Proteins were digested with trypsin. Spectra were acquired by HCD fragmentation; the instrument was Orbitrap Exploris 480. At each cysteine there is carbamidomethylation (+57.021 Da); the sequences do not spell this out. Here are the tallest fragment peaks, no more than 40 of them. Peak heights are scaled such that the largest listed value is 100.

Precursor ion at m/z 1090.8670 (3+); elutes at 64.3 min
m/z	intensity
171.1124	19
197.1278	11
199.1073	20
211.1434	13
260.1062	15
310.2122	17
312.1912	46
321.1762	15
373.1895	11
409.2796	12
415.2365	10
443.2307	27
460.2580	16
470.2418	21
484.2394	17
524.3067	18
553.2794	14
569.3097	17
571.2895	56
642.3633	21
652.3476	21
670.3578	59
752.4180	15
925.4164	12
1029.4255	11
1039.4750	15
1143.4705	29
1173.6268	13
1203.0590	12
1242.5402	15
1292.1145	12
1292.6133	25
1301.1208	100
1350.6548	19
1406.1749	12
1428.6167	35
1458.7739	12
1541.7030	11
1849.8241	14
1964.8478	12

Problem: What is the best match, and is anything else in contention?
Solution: TPLMQVPVLVDLN(deam)GNHLWVNCEQQYSSK
Confidence in the match: 0.98

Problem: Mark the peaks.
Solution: 171.1124 a2, 197.1278 int(VP), 199.1073 b2, 211.1434 int(PL), 260.1062 int(MQ), 310.2122 int(PVL), 312.1912 b3, 321.1762 y3, 373.1895 int(LMQ), 409.2796 int(VPVL), 415.2365 a4, 443.2307 b4, 470.2418 int(PLMQ), 484.2394 y4, 524.3067 int(PVLVD), 553.2794 b5-18, 569.3097 int(PLMQV), 571.2895 b5, 642.3633 a6, 652.3476 b6-18, 670.3578 b6, 925.4164 y15^2+, 1029.4255 y8, 1039.4750 y17^2+, 1143.4705 y9, 1203.0590 y20^2+, 1242.5402 y10, 1292.1145 y22-18^2+, 1292.6133 y22-17^2+, 1301.1208 y22^2+, 1350.6548 y23^2+, 1406.1749 y24-17^2+, 1428.6167 y11, 1541.7030 y12, 1849.8241 y15, 1964.8478 y16